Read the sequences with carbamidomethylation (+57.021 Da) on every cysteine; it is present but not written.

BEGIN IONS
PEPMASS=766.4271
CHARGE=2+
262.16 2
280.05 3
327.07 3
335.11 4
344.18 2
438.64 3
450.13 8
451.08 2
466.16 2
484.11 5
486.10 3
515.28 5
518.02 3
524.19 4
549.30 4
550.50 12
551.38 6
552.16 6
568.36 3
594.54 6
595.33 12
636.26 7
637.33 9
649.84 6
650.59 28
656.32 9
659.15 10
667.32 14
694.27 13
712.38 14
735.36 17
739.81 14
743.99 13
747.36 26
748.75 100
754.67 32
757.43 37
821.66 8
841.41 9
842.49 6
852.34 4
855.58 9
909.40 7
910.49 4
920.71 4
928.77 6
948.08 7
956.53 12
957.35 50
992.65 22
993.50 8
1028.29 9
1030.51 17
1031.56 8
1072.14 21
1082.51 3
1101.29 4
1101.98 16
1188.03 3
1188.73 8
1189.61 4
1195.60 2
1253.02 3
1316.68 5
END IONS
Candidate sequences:
* SQQSAGK(+4)EYVGIVR(+6) (prob. 0.99)
Mods: a SILAC label on K7 and a heavy SILAC label on R14
Chemical formula: C59[13C]6H104[2H]4N20O22
Calculated mass: 1530.8399 Da
Precursor error: -0.2 ppm
Explained intensity: 27%
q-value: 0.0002
Protein match: H/ACA ribonucleoprotein complex subunit DKC1 (DKC1, O60832)
Residues: 145-158
Precursor neutral mass: 1530.840 Da
Order taken from the database: S1-Q2, S4-A5, G6-K7, G11-I12, V13-R14
Identified fragments:
  280.05 y2
  450.13 y4
  549.30 y5
  712.38 y6
  841.41 y7
  1030.51 y9
  1188.73 y11
  595.33 y11^2
  1316.68 y12
  659.15 y12^2
  344.18 b3
  1082.51 b10
  262.16 y2-H2O
  694.27 y6-H2O
  956.53 y8-NH3
  327.07 b3-NH3
  484.11 b5-H2O
  757.43 prec-H2O^2
  451.08 y4+i
  842.49 y7+i
  1031.56 y9+i
  1189.61 y11+i

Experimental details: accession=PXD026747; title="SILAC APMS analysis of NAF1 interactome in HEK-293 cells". The sample was sourced from Homo sapiens. Affinity purification of GFP-tagged H/ACA RNP proteins (NAF1, NHP2, GAR1) from inducible HEK293 cells with SILAC labelling against control cells without the tagged protein. The aim is to map the interactome and the assembly intermediates of box H/ACA RNPs. The protease here was trypsin. Acquired on LTQ Orbitrap Elite. MS2 resolution: low (0.5 m/z tolerance).